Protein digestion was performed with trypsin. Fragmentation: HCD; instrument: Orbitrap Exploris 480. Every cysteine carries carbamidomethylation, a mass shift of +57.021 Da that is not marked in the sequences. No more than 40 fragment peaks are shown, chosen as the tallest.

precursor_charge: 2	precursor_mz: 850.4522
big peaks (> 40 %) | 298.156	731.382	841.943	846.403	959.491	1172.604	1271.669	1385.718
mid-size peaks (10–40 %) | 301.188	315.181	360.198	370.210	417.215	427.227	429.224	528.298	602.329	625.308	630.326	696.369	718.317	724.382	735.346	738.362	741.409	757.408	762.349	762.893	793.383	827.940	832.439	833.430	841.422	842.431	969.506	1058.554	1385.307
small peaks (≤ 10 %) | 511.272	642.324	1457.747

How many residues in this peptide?
15 residues long.

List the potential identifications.
- WKNVNVLDTGNVANR (prob. 0.90)

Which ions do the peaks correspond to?
298.16	b2-17
315.18	b2
360.20	y3
427.23	NVNV internal
429.22	b3
511.27	b4-17
528.30	b4
625.31	b5-17
630.33	y6
642.32	b5
724.38	b6-17
731.38	y7
741.41	b6
757.41	y14^2+
841.94	parent-17^2+
846.40	y8
959.49	y9
969.51	b8
1058.55	y10
1172.60	y11
1271.67	y12
1385.72	y13

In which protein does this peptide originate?
succinate dehydrogenase (sdhA, Q1D6J1), residues 515 to 529.